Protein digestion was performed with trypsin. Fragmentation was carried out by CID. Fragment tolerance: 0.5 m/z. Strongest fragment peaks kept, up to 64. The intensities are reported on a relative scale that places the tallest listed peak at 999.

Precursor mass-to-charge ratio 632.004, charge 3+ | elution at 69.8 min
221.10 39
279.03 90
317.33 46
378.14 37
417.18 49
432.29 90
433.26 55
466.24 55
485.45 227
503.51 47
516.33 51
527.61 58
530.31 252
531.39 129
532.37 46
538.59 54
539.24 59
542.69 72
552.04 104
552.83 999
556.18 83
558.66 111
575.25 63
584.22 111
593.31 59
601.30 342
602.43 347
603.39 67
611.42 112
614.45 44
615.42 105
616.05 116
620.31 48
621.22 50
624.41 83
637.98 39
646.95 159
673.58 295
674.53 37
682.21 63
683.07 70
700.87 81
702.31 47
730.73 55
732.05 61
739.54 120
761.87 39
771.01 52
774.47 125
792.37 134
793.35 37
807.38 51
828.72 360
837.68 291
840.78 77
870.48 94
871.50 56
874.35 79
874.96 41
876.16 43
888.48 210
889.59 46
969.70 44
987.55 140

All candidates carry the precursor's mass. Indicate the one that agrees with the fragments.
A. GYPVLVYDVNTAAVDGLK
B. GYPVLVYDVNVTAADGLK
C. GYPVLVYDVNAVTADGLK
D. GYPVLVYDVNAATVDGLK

Choice A, GYPVLVYDVNTAAVDGLK.

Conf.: confident
Identified fragments:
  317.33 y3
  432.29 y4
  531.39 y5
  602.43 y6
  774.47 y8
  888.48 y9
  987.55 y10
  739.54 y14²⁺
  837.68 y16²⁺
  221.10 b2
  417.18 b4
  530.31 b5
  792.37 b7
  646.95 b12²⁺
  732.05 b14²⁺
  870.48 y9-H2O
  485.45 y10-H2O²⁺
  624.41 y12-H2O²⁺
  828.72 y16-H2O²⁺
  552.04 y11²⁺ or b10-H2O²⁺
  611.42 b6-H2O or b11²⁺
  673.58 b13-H2O²⁺ or y7
  532.37 y5 iso1
  603.39 y6 iso1
  793.35 b7 iso1
  889.59 y9 iso1